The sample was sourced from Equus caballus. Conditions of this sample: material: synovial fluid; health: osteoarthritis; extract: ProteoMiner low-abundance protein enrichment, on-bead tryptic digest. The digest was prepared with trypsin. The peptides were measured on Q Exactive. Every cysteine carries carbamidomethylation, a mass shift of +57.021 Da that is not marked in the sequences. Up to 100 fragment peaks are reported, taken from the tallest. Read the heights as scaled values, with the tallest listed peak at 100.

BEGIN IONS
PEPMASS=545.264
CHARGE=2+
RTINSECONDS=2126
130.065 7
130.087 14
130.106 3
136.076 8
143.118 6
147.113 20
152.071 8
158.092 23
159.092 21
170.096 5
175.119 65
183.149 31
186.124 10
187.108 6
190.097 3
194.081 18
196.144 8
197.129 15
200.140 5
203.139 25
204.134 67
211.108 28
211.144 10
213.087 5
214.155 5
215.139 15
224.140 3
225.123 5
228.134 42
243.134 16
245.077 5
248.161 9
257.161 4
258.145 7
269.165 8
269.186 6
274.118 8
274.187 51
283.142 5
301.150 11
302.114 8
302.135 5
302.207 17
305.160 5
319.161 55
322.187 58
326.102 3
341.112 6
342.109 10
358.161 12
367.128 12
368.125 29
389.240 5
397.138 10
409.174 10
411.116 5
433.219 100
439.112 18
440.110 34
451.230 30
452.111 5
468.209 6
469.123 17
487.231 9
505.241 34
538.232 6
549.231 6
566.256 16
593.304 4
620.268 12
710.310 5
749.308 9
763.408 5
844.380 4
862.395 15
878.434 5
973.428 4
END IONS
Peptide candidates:
1. VQLEDWN(+0.98)GK [almost certain, 99%]
Mods: deamidation on N7; Chemical formula: C48H72N12O17; Theoretical neutral mass: 1088.5138 Da; Matched intensity: 32%; Cleavages seen: 7 of 8; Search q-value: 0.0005; Protein: Fibrinogen gamma chain (FGG, F6W2Y1); Residues: 281-289; Organism: Equus caballus; Measured neutral mass: 1088.513 Da
Labelled peaks: 130.09 [y1-NH3], 147.11 [y1], 159.09 [W immonium], 186.12 [y2-H2O], 187.11 [y2-NH3], 200.14 [a2], 204.13 [y2], 211.11 [b2-NH3], 228.13 [b2], 301.15 [y3-H2O], 302.14 [y3-NH3], 319.16 [y3], 358.16 [int. LED], 487.23 [y4-H2O], 505.24 [y4], 620.27 [y5], 749.31 [y6], 844.38 [y7-H2O], 862.40 [y7], 973.43 [y8-NH3]